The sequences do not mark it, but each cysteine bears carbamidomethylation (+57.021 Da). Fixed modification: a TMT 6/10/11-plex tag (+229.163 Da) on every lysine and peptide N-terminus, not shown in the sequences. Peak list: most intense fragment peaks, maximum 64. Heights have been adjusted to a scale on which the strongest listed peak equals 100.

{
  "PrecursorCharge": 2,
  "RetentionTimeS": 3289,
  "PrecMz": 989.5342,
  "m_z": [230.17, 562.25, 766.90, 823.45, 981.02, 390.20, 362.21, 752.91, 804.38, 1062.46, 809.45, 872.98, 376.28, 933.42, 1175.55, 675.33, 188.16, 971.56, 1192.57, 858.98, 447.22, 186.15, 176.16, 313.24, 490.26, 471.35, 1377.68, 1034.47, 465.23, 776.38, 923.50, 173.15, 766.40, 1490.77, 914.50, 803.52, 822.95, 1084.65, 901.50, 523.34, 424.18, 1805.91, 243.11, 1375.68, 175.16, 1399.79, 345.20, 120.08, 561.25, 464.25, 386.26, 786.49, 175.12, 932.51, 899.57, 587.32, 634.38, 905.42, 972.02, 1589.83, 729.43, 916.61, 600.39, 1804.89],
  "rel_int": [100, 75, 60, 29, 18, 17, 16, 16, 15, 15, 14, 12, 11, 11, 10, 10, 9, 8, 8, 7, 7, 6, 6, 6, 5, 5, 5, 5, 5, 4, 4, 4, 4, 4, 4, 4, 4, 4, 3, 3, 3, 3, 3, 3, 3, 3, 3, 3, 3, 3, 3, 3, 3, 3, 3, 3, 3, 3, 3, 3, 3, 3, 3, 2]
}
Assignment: CGDLEEELKIVTN [almost certain]
Modifications: only the fixed ones
Theoretical neutral mass: 1977.0494 Da
Matched intensity: 71%
Bond coverage: 12 of 12
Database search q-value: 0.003
Source protein: Tropomyosin beta chain (Tpm2, P58774)
Residues: 190-202
Taxon: Mus musculus
Observed mass: 1977.054 Da
Order not fixed by the main ion series: none
Fragment assignments:
* 230.17 = tag ion
* 562.25 = b3
* 766.90 = b9(2+)
* 823.45 = b10(2+)
* 981.02 = precursor-17(2+)
* 390.20 = b1
* 362.21 = a1
* 804.38 = b5
* 1062.46 = b7
* 872.98 = b11(2+)
* 933.42 = b6
* 1175.55 = b8
* 675.33 = b4
* 447.22 = b2
* 471.35 = internal-LK
* 1034.47 = a7
* 776.38 = a5
* 923.50 = b12(2+)
* 914.50 = b12-18(2+)
* 803.52 = y5
* 1399.79 = y10-17
* 786.49 = y5-17
* 899.57 = y6-17
* 905.42 = a6
* 729.43 = internal-EELK
* 916.61 = y6
* 600.39 = internal-ELK

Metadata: The material is from Mus musculus. Experimental condition: strain: C57BL/6 background; material: tibialis anterior muscle; health: mixed: healthy and Duchenne muscular dystrophy models; time: 16 weeks of age; multiplexed genotypes: wild type, mdx, mdx52 (3 mice each); fraction: IEF fraction 14. Enzyme used for proteolysis: trypsin. The fragmentation method was HCD, and the measurements were made on Q Exactive.